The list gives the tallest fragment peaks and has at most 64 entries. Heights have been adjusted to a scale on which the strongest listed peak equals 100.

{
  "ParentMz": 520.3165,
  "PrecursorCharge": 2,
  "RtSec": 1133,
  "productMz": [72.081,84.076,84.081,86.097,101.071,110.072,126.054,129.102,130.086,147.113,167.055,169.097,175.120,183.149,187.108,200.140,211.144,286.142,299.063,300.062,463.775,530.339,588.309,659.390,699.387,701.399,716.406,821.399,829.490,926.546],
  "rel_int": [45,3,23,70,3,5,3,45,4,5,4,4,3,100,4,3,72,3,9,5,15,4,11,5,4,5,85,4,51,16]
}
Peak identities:
147.113  y1 +K
530.339  y4 +NIR
659.390  y5 +E
716.406  y6 +G
829.490  y7 +I
926.546  y8 +P
463.775  y8^2
211.144  b2 +LP
129.102  y1-H2O
130.086  y1-NH3
183.149  a2
84.081  imm(K-NH3)
86.097  imm(L/I)
Candidate: LPIGENIRK - 99%
Modifications: none | Chemical formula: C46H82N14O13 | Intensity explained: 81% | Backbone bonds with an ion: 6 of 8 | Observed mass: 1038.618 Da | Residues whose order the peaks leave open: N6-R8

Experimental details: The origin of the sample is Microbacterium sp. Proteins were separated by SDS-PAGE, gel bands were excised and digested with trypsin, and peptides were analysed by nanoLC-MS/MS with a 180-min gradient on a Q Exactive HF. Experimental condition: strain: HG3. The proteins were cleaved with trypsin. The instrument in this experiment was Q Exactive HF.